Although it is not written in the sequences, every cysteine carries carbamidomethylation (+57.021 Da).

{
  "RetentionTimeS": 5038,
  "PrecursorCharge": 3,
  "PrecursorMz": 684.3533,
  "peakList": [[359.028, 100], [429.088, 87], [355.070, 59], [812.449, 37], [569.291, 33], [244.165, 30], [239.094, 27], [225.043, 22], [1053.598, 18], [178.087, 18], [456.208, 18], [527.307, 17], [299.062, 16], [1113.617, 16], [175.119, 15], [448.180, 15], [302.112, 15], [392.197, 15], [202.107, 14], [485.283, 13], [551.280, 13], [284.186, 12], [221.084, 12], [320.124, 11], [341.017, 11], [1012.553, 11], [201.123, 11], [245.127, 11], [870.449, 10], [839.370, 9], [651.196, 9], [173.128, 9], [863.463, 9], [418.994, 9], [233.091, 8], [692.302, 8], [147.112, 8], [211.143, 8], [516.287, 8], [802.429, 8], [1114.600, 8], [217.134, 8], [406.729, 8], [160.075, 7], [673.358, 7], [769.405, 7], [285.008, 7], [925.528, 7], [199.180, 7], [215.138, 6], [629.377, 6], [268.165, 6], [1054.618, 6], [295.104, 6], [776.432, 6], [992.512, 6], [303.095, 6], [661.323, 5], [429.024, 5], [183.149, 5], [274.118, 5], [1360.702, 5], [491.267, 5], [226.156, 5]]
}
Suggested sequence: [+42.0106]-YNQPFFVTSLPDDKIPK
Certainty: probable
Other possibilities: -
Modifications: acetylation on the N-terminus | Chemical formula: C97H143N21O28 | Error: -1.5 ppm | Explained intensity: 30% | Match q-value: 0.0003 | Source protein: Tripeptidyl-peptidase 2 (Tpp2, Q64514) | Protein positions: 945-961 | Species: Mus musculus
Peaks accounted for: 812.449 [y(7)]; 569.291 [int(PDDKI)]; 244.165 [y(2)]; 178.087 [a(1)]; 456.208 [int(PDDK)]; 1113.617 [y(10)]; 448.180 [b(3)]; 302.112 [b(2)-H2O]; 392.197 [int(PFF)]; 320.124 [b(2)]; 1012.553 [y(9)]; 839.370 [b(6)]; 692.302 [b(5)]; 147.112 [y(1)]; 802.429 [y(14)^2]; 406.729 [y(7)^2]; 925.528 [y(8)]; 303.095 [b(2)-NH3]; 491.267 [int(PFFV)]; 226.156 [y(2)-H2O]

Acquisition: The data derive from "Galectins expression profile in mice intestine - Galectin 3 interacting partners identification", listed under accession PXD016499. Source organism: Mus musculus. Experimental condition: strain: C57BL/6; material: jejunum enterocytes. Protease used: trypsin. Frag. method: HCD.